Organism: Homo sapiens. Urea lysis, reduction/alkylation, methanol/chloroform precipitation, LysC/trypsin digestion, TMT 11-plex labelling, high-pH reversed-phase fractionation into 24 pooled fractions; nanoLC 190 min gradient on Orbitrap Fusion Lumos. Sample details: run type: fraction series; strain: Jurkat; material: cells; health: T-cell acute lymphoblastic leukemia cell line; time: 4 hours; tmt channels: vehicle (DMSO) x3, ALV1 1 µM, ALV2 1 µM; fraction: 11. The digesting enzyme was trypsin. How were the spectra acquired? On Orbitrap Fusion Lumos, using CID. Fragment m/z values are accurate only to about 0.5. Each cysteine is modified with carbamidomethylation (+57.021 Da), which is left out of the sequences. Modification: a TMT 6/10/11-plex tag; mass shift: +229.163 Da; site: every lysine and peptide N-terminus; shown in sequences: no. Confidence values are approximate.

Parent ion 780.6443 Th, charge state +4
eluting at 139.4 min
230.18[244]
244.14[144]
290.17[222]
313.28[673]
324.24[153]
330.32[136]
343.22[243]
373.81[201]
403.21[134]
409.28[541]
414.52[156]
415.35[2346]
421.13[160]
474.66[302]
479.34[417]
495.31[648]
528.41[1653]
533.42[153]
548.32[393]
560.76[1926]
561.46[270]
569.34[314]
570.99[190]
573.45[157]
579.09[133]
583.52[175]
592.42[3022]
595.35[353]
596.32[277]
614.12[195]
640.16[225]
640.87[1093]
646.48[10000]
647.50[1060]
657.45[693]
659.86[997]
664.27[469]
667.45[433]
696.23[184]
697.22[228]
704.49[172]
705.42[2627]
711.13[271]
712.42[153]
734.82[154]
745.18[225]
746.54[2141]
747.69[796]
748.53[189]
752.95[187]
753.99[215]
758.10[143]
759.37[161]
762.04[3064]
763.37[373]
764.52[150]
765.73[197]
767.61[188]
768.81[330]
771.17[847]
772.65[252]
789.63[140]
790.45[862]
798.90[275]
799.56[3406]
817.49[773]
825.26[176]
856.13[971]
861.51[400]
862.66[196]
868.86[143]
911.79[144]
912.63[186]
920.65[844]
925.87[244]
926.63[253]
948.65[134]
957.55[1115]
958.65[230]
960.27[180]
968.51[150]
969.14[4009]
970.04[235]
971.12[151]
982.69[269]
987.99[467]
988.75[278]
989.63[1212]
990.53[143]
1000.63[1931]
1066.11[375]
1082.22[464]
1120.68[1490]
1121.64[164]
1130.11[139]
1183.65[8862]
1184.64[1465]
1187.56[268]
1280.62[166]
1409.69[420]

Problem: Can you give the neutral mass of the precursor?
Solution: 3118.548 Da, found by subtracting 1.00728 from the m/z and multiplying the difference by 4.

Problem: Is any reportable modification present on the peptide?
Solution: No, nothing to report.

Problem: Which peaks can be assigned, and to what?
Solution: 479.34 y8++, 548.32 b3, 592.42 y10++, 640.87 b9++, 705.42 b10++ or y16-H2O+++, 746.54 b5, 747.69 b5 isotope, 762.04 b11++, 771.17 y11++, 790.45 b12++, 799.56 y12++, 856.13 y13++, 861.51 b6, 862.66 b6 isotope, 920.65 y14++, 957.55 y8, 958.65 y8 isotope, 969.14 b13++, 989.63 b7, 990.53 b7 isotope, 1000.63 y15++, 1066.11 y16++, 1082.22 b15++, 1120.68 b8, 1121.64 b8 isotope, 1183.65 y10, 1184.64 y10 isotope, 1409.69 b10

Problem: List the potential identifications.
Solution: {"GNFVVDQMCEIGKPEPLNEEEAR": 0.99}

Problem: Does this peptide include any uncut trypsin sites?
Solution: The peptide contains none.

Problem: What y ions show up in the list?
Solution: y8, y10, y11, y12, y13, y14, y15 and y16.

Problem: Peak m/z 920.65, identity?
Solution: mz=920.65; ion=y14++; description=the last 14 residues (EIGKPEPLNEEEAR), charge 2+

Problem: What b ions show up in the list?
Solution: b3, b5, b6, b7, b8, b9, b10, b11, b12, b13 and b15.